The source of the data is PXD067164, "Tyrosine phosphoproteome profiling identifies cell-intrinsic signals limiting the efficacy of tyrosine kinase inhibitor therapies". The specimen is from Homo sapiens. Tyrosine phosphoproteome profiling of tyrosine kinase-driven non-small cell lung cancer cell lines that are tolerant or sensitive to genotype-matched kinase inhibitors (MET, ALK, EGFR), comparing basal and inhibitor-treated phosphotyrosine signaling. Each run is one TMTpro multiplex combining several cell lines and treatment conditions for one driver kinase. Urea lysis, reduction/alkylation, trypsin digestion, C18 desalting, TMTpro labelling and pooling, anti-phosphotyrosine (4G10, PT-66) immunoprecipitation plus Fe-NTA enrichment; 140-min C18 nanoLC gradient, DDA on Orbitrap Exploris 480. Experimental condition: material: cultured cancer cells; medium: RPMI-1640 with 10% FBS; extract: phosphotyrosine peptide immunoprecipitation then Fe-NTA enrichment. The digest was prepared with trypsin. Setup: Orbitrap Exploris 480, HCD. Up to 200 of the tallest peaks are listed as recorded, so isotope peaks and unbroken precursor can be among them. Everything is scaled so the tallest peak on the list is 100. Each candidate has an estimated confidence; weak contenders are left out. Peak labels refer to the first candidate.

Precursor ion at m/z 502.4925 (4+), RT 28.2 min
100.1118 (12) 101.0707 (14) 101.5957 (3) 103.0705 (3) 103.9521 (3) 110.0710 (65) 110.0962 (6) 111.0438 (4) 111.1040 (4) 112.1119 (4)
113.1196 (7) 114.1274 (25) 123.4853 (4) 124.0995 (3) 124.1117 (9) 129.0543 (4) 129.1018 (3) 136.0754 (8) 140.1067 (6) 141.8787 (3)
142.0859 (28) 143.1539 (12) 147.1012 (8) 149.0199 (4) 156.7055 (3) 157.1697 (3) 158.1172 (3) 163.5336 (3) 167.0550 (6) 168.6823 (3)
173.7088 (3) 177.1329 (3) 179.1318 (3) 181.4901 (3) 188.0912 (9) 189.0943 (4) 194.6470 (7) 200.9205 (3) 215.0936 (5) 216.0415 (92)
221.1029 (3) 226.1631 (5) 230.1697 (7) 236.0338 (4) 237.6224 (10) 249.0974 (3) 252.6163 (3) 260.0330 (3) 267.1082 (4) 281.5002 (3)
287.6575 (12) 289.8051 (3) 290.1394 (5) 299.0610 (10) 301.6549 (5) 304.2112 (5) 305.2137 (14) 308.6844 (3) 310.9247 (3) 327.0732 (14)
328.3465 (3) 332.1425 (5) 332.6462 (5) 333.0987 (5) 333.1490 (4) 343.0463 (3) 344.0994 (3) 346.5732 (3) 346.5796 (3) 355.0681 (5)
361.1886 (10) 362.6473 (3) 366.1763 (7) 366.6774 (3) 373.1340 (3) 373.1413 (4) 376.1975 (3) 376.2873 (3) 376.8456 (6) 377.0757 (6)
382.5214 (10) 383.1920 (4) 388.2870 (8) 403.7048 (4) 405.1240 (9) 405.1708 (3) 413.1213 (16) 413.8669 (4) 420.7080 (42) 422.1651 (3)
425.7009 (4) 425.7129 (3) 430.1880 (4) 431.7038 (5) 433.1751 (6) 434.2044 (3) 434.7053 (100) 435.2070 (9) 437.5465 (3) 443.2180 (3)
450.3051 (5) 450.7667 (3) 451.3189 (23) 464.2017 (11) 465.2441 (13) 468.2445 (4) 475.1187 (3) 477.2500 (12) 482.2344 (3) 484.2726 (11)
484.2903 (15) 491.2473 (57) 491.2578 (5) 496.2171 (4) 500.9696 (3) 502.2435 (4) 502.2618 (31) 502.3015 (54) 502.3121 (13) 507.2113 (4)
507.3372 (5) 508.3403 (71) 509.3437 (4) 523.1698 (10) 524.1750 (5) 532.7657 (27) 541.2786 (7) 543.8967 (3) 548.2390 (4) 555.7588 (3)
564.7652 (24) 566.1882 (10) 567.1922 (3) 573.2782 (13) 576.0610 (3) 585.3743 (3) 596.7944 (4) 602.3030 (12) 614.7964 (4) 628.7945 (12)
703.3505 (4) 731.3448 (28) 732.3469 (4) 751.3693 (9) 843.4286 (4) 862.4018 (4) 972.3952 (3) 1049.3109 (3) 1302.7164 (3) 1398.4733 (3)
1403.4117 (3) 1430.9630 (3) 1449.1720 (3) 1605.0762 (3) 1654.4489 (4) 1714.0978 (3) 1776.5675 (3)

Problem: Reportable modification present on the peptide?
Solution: Yes, the peptide is modified: a TMTpro tag on the N-terminus, carbamidomethylation on C1, oxidation on M6, phosphorylation on Y8 and a TMTpro tag on K10.

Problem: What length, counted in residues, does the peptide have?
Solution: Peptide length = 10 residues.

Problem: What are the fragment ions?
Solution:
- 451.3189: y1
- 226.1631: y1^2
- 508.3403: y2
- 751.3693: y3
- 465.2441: b1
- 602.3030: b2
- 301.6549: b2^2
- 731.3448: b3
- 366.1763: b3^2
- 434.7053: b4^2
- 290.1394: b4^3
- 491.2473: b5^2
- 564.7652: b6^2
- 376.8456: b6^3
- 628.7945: b7^2
- 862.4018: y4-NH3
- 431.7038: y4-NH3^2
- 425.7009: b4-H2O^2
- 555.7588: b6-H2O^2
- 703.3505: a3
- 249.0974: internal HE-H2O
- 267.1082: internal HE
- 101.0707: Imm-Q
- 110.0710: Imm-H
- 136.0754: Imm-Y
- 216.0415: Imm-Y(ph)
- 305.2137: tag ion
- 366.6774: b3^2+i
- 435.2070: b4^2+i
- 509.3437: y2+i
- 732.3469: b3+i

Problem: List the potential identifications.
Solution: (tmtpro)-C(cam)HEHLM(ox)QY(ph)GK(tmtpro) [near certain]

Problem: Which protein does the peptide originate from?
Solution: Circadian locomoter output cycles protein kaput (CLOCK, O15516), residues 324 to 333.

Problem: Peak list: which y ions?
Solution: y1, y2 and y3.